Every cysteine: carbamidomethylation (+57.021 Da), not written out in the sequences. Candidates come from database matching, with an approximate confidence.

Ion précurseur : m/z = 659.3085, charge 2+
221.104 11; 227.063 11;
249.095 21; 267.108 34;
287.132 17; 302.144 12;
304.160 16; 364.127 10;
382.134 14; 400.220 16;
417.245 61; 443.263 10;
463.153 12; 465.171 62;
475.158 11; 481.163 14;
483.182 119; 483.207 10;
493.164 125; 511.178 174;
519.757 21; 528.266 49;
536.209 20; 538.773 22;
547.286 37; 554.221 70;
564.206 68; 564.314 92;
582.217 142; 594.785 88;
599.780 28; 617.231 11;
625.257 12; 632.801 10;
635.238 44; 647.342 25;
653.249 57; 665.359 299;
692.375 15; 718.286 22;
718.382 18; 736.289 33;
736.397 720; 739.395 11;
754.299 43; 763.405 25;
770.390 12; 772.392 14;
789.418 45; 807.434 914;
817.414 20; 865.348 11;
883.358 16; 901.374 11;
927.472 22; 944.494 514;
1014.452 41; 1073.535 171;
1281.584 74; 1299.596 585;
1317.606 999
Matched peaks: 304.160: y2 | 417.245: y3 | 564.314: y4 | 665.359: y5 | 736.397: y6 | 807.434: y7 | 944.494: y8 | 1073.535: y9 | 594.785: y10 2+ | 511.178: b4 | 582.217: b5 | 653.249: b6 | 754.299: b7 | 901.374: b8 | 1014.452: b9 | 287.132: y2-NH3 | 400.220: y3-NH3 | 547.286: y4-NH3 | 718.382: y6-H2O | 789.418: y7-H2O | 927.472: y8-NH3 | 528.266: y9-H2O 2+ | 227.063: b2-H2O | 493.164: b4-H2O | 564.206: b5-H2O | 635.238: b6-H2O | 736.289: b7-H2O | 883.358: b8-H2O | 483.182: a4 | 554.221: a5 | 625.257: a6 | 1317.606: precursor | 249.095: EH-H2O internal | 267.108: EH internal | 364.127: DEH-H2O internal | 382.134: DEH internal
Sequence: EDEHAATFLER
Posterior probability: 99%
Chemical formula: C56H84N16O21
Calculated monoisotopic mass: 1316.5997 Da
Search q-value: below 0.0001
Protein: ferroxidase (cp, A0A8K9X9D6)
Location: 51-61
Precursor neutral mass: 1316.602 Da

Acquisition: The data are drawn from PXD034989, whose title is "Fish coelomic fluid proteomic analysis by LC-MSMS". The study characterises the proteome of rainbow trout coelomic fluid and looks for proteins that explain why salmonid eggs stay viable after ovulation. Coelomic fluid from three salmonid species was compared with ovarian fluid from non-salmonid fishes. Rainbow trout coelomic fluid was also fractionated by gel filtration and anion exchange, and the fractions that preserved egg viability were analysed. Digestion: trypsin. The data come from timsTOF Pro.